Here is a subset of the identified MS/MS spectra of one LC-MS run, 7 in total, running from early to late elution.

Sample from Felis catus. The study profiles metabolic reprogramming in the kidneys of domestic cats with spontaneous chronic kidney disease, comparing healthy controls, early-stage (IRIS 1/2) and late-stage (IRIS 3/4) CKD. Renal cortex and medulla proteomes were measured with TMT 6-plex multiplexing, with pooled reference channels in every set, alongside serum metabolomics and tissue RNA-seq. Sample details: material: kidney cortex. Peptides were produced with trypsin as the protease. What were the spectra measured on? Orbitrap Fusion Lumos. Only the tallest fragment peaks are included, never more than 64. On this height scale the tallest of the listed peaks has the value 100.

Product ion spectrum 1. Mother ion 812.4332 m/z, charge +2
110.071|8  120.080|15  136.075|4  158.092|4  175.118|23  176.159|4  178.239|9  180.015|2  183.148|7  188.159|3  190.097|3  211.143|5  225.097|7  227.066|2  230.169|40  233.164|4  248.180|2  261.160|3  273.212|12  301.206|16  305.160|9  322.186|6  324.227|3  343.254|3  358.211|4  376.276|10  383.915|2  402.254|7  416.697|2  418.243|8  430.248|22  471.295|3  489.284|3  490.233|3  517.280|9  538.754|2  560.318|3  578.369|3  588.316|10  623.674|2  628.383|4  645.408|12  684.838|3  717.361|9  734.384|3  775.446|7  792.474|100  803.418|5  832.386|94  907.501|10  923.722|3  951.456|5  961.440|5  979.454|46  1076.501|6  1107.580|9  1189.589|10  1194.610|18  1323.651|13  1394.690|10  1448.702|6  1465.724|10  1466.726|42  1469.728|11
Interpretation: [TMT6plex]-AESAEDFPILFR (near certain)
Intensity explained: 78%
Cleavages seen: 11 of 11
Species: Felis catus
Residues the ladder does not order: none
Peak annotations:
110.071|8(unassigned)  120.080|15(imm. F)  136.075|4(unassigned)  158.092|4(y1-NH3)  175.118|23(y1)  176.159|4(unassigned)  178.239|9(unassigned)  180.015|2(unassigned)  183.148|7(PI-CO internal)  188.159|3(unassigned)  190.097|3(unassigned)  211.143|5(PI internal)  225.097|7(unassigned)  227.066|2(unassigned)  230.169|40(cleaved tag)  233.164|4(LF-CO internal)  248.180|2(unassigned)  261.160|3(LF internal)  273.212|12(a1)  301.206|16(b1)  305.160|9(y2-NH3)  322.186|6(y2)  324.227|3(PIL internal)  343.254|3(unassigned)  358.211|4(FPI internal)  376.276|10(unassigned)  383.915|2(unassigned)  402.254|7(a2)  416.697|2(unassigned)  418.243|8(y3-NH3)  430.248|22(b2)  471.295|3(FPIL internal)  489.284|3(a3)  490.233|3(unassigned)  517.280|9(b3)  538.754|2(unassigned)  560.318|3(unassigned)  578.369|3(unassigned)  588.316|10(b4)  623.674|2(unassigned)  628.383|4(y5-NH3)  645.408|12(y5)  684.838|3(unassigned)  717.361|9(b5)  734.384|3(unassigned)  775.446|7(y6-NH3)  792.474|100(y6)  803.418|5(prec-H2O++)  832.386|94(b6)  907.501|10(y7)  923.722|3(unassigned)  951.456|5(a7)  961.440|5(b7-H2O)  979.454|46(b7)  1076.501|6(b8)  1107.580|9(y9)  1189.589|10(b9)  1194.610|18(y10)  1323.651|13(y11)  1394.690|10(unassigned)  1448.702|6(unassigned)  1465.724|10(unassigned)  1466.726|42(unassigned)  1469.728|11(unassigned)

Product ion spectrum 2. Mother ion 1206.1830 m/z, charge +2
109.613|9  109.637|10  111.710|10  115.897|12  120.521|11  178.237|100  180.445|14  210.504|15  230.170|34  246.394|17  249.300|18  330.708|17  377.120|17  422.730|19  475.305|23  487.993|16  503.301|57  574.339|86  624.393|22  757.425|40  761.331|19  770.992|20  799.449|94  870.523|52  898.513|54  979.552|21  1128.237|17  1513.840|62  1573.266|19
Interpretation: [TMT6plex]-TTAAPAGVPPLPQDLEFTK[TMT6plex] (very likely)
Intensity explained: 58%
Cleavages seen: 5 of 18
Species: Felis catus
Residues the ladder does not order: T1-A3, P5-G7, P9-E16, F17-K19
Peak annotations:
109.613|9(unassigned)  109.637|10(unassigned)  111.710|10(unassigned)  115.897|12(unassigned)  120.521|11(unassigned)  178.237|100(unassigned)  180.445|14(unassigned)  210.504|15(unassigned)  230.170|34(cleaved tag)  246.394|17(unassigned)  249.300|18(unassigned)  330.708|17(unassigned)  377.120|17(unassigned)  422.730|19(unassigned)  475.305|23(a3)  487.993|16(unassigned)  503.301|57(b3)  574.339|86(b4)  624.393|22(y3)  757.425|40(y11++)  761.331|19(unassigned)  770.992|20(unassigned)  799.449|94(b7)  870.523|52(a8)  898.513|54(b8)  979.552|21(unassigned)  1128.237|17(unassigned)  1513.840|62(y11)  1573.266|19(unassigned)

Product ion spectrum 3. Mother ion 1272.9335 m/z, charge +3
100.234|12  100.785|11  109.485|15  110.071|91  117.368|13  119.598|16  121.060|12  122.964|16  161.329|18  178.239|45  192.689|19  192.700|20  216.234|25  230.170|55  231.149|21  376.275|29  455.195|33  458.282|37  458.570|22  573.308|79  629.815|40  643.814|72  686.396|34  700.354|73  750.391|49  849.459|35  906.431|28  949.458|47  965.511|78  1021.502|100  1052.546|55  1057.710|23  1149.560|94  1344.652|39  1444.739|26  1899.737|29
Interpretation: [TMT6plex]-IDDIYGDQHLVC[Carbamidomethyl]TC[Carbamidomethyl]PPMEVYESPFSEEK[TMT6plex] (very likely)
Intensity explained: 67%
Cleavages seen: 13 of 27
Species: Felis catus
Residues the ladder does not order: I1-D2, G6-D7, V11-C14, P15-V19, Y20-E21, P23-E27
Peak annotations:
100.234|12(unassigned)  100.785|11(unassigned)  109.485|15(unassigned)  110.071|91(imm. H)  117.368|13(unassigned)  119.598|16(unassigned)  121.060|12(unassigned)  122.964|16(unassigned)  161.329|18(unassigned)  178.239|45(unassigned)  192.689|19(unassigned)  192.700|20(unassigned)  216.234|25(unassigned)  230.170|55(cleaved tag)  231.149|21(unassigned)  376.275|29(y1)  455.195|33(PPME internal)  458.282|37(b2)  458.570|22(unassigned)  573.308|79(b3)  629.815|40(unassigned)  643.814|72(b9++)  686.396|34(b4)  700.354|73(b10++)  750.391|49(unassigned)  849.459|35(b5)  906.431|28(unassigned)  949.458|47(y14++)  965.511|78(y6)  1021.502|100(b7)  1052.546|55(y7)  1057.710|23(unassigned)  1149.560|94(b8)  1344.652|39(y9)  1444.739|26(unassigned)  1899.737|29(unassigned)

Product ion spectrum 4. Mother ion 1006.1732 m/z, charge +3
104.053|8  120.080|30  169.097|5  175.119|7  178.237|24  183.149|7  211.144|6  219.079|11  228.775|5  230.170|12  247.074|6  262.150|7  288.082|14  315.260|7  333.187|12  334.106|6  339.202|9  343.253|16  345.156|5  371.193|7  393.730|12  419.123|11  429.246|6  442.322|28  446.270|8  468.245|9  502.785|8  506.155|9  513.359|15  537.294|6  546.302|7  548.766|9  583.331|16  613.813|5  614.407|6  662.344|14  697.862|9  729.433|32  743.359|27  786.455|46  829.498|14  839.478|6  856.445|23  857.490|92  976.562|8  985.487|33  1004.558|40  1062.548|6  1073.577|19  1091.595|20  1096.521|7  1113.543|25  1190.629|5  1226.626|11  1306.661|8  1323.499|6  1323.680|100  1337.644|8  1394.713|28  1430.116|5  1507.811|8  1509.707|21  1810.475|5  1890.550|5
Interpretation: [TMT6plex]-LVATDGAFSMDGDIAPLQEIC[Carbamidomethyl]HLASR (near certain)
Intensity explained: 88%
Cleavages seen: 22 of 25
Species: Felis catus
Residues the ladder does not order: M10-D13
Peak annotations:
104.053|8(imm. M)  120.080|30(imm. F)  169.097|5(AP internal)  175.119|7(y1)  178.237|24(unassigned)  183.149|7(PL-CO internal)  211.144|6(PL internal)  219.079|11(SM internal)  228.775|5(unassigned)  230.170|12(cleaved tag)  247.074|6(MD internal)  262.150|7(y2)  288.082|14(DGD internal)  315.260|7(a1)  333.187|12(y3)  334.106|6(SMD internal)  339.202|9(PLQ internal)  343.253|16(b1)  345.156|5(unassigned)  371.193|7(LQE internal)  393.730|12(unassigned)  419.123|11(MDGD internal)  429.246|6(y4-NH3)  442.322|28(b2)  446.270|8(y4)  468.245|9(PLQE internal)  502.785|8(unassigned)  506.155|9(unassigned)  513.359|15(b3)  537.294|6(unassigned)  546.302|7(unassigned)  548.766|9(y9-NH3++)  583.331|16(y5)  613.813|5(y10++)  614.407|6(b4)  662.344|14(y11++)  697.862|9(y12++)  729.433|32(b5)  743.359|27(y6)  786.455|46(b6)  829.498|14(a7)  839.478|6(b7-H2O)  856.445|23(y7)  857.490|92(b7)  976.562|8(a8)  985.487|33(y8)  1004.558|40(b8)  1062.548|6(unassigned)  1073.577|19(b9-H2O)  1091.595|20(b9)  1096.521|7(y9-NH3)  1113.543|25(y9)  1190.629|5(unassigned)  1226.626|11(y10)  1306.661|8(y11-NH3)  1323.499|6(unassigned)  1323.680|100(y11)  1337.644|8(unassigned)  1394.713|28(y12)  1430.116|5(unassigned)  1507.811|8(y13)  1509.707|21(b13)  1810.475|5(unassigned)  1890.550|5(unassigned)

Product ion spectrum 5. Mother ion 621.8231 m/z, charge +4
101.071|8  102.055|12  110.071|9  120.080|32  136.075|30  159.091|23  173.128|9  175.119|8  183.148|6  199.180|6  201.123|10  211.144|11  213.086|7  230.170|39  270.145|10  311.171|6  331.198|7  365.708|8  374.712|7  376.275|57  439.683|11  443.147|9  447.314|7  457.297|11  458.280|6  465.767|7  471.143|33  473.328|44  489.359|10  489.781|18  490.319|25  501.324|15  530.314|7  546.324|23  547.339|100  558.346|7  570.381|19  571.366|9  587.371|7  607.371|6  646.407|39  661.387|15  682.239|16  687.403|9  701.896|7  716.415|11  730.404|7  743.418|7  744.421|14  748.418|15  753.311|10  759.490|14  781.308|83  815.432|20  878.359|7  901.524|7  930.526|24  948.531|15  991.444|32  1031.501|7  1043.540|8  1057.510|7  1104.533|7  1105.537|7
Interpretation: [TMT6plex]-GITWGEETLM[Oxidation]EYLENPK[TMT6plex] (very likely)
Intensity explained: 25%
Cleavages seen: 7 of 16
Residues the ladder does not order: G1-T3, E6-L13
Peak annotations:
101.071|8(unassigned)  102.055|12(imm. E)  110.071|9(unassigned)  120.080|32(unassigned)  136.075|30(imm. Y)  159.091|23(imm. W)  173.128|9(unassigned)  175.119|8(unassigned)  183.148|6(unassigned)  199.180|6(unassigned)  201.123|10(unassigned)  211.144|11(unassigned)  213.086|7(unassigned)  230.170|39(cleaved tag)  270.145|10(unassigned)  311.171|6(unassigned)  331.198|7(unassigned)  365.708|8(unassigned)  374.712|7(unassigned)  376.275|57(y1)  439.683|11(unassigned)  443.147|9(unassigned)  447.314|7(unassigned)  457.297|11(unassigned)  458.280|6(unassigned)  465.767|7(unassigned)  471.143|33(unassigned)  473.328|44(y2)  489.359|10(unassigned)  489.781|18(unassigned)  490.319|25(unassigned)  501.324|15(b3)  530.314|7(unassigned)  546.324|23(unassigned)  547.339|100(unassigned)  558.346|7(unassigned)  570.381|19(unassigned)  571.366|9(unassigned)  587.371|7(y3)  607.371|6(unassigned)  646.407|39(unassigned)  661.387|15(unassigned)  682.239|16(unassigned)  687.403|9(b4)  701.896|7(unassigned)  716.415|11(y4)  730.404|7(unassigned)  743.418|7(unassigned)  744.421|14(b5)  748.418|15(unassigned)  753.311|10(unassigned)  759.490|14(unassigned)  781.308|83(unassigned)  815.432|20(unassigned)  878.359|7(unassigned)  901.524|7(unassigned)  930.526|24(unassigned)  948.531|15(unassigned)  991.444|32(unassigned)  1031.501|7(unassigned)  1043.540|8(unassigned)  1057.510|7(unassigned)  1104.533|7(unassigned)  1105.537|7(unassigned)

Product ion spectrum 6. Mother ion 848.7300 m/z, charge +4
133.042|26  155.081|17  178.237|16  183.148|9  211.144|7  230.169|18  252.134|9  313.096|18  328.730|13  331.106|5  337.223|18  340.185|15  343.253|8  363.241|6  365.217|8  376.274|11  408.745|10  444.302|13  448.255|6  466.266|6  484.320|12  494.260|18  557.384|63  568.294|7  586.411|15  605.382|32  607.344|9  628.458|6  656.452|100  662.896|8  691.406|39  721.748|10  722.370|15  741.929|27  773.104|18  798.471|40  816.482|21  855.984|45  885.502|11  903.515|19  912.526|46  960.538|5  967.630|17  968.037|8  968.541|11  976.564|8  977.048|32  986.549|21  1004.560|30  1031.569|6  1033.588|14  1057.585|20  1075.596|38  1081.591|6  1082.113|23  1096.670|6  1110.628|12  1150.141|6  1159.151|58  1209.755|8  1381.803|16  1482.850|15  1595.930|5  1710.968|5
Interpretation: [TMT6plex]-LTLVC[Carbamidomethyl]STAPGPLELDLTGDLESFK[TMT6plex]K[TMT6plex] (near certain)
Intensity explained: 88%
Cleavages seen: 22 of 24
Species: Felis catus
Residues the ladder does not order: S22-K24
Peak annotations:
133.042|26(imm. C(cam))  155.081|17(PG internal)  178.237|16(unassigned)  183.148|9(PL-CO internal)  211.144|7(PL internal)  230.169|18(cleaved tag)  252.134|9(PGP internal)  313.096|18(unassigned)  328.730|13(unassigned)  331.106|5(unassigned)  337.223|18(unassigned)  340.185|15(PLE internal)  343.253|8(b1)  363.241|6(unassigned)  365.217|8(PGPL internal)  376.274|11(y1)  408.745|10(unassigned)  444.302|13(b2)  448.255|6(unassigned)  466.266|6(unassigned)  484.320|12(y4++)  494.260|18(PGPLE internal)  557.384|63(b3)  568.294|7(PLELD internal)  586.411|15(unassigned)  605.382|32(y6++)  607.344|9(PGPLEL internal)  628.458|6(a4)  656.452|100(b4)  662.896|8(y7++)  691.406|39(y8++)  721.748|10(y15+++)  722.370|15(unassigned)  741.929|27(y9++)  773.104|18(y17+++)  798.471|40(y10++)  816.482|21(b5)  855.984|45(y11++)  885.502|11(b6-H2O)  903.515|19(b6)  912.526|46(y12++)  960.538|5(unassigned)  967.630|17(y4)  968.037|8(y13-H2O++)  968.541|11(y13-NH3++)  976.564|8(a7)  977.048|32(y13++)  986.549|21(b7-H2O)  1004.560|30(b7)  1031.569|6(unassigned)  1033.588|14(y14++)  1057.585|20(b8-H2O)  1075.596|38(b8)  1081.591|6(unassigned)  1082.113|23(y15++)  1096.670|6(y5)  1110.628|12(y16++)  1150.141|6(y17-H2O++)  1159.151|58(y17++)  1209.755|8(y6)  1381.803|16(y8)  1482.850|15(y9)  1595.930|5(y10)  1710.968|5(y11)

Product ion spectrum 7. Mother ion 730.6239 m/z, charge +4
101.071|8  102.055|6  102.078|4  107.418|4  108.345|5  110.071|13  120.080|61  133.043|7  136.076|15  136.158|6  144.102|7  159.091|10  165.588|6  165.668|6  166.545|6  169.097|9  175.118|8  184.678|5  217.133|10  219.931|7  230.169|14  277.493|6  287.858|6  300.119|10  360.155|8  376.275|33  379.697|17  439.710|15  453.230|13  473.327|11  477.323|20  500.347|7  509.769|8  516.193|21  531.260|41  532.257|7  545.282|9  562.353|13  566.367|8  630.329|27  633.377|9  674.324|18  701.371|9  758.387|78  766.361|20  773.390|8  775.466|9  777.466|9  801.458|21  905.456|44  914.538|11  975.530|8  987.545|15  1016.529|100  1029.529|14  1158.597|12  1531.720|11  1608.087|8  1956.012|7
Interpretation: [TMT6plex]-DADVQFLASVLPSDTDPAFFEHLR (very likely)
Intensity explained: 56%
Cleavages seen: 9 of 23
Species: Felis catus
Residues the ladder does not order: D1-D3, L7-L11, P12-S13, D14-D16, P17-F19, F20-L23
Peak annotations:
101.071|8(imm. Q)  102.055|6(imm. E)  102.078|4(unassigned)  107.418|4(unassigned)  108.345|5(unassigned)  110.071|13(imm. H)  120.080|61(imm. F)  133.043|7(unassigned)  136.076|15(unassigned)  136.158|6(unassigned)  144.102|7(unassigned)  159.091|10(unassigned)  165.588|6(unassigned)  165.668|6(unassigned)  166.545|6(unassigned)  169.097|9(PA internal)  175.118|8(y1)  184.678|5(unassigned)  217.133|10(unassigned)  219.931|7(unassigned)  230.169|14(cleaved tag)  277.493|6(unassigned)  287.858|6(unassigned)  300.119|10(PSD internal)  360.155|8(unassigned)  376.275|33(unassigned)  379.697|17(unassigned)  439.710|15(unassigned)  453.230|13(unassigned)  473.327|11(unassigned)  477.323|20(unassigned)  500.347|7(unassigned)  509.769|8(unassigned)  516.193|21(PSDTD internal)  531.260|41(b3)  532.257|7(unassigned)  545.282|9(unassigned)  562.353|13(unassigned)  566.367|8(unassigned)  630.329|27(b4)  633.377|9(unassigned)  674.324|18(y11++)  701.371|9(y5)  758.387|78(b5)  766.361|20(y13++)  773.390|8(unassigned)  775.466|9(unassigned)  777.466|9(unassigned)  801.458|21(unassigned)  905.456|44(b6)  914.538|11(unassigned)  975.530|8(unassigned)  987.545|15(unassigned)  1016.529|100(y8)  1029.529|14(unassigned)  1158.597|12(b9-H2O)  1531.720|11(y13)  1608.087|8(unassigned)  1956.012|7(unassigned)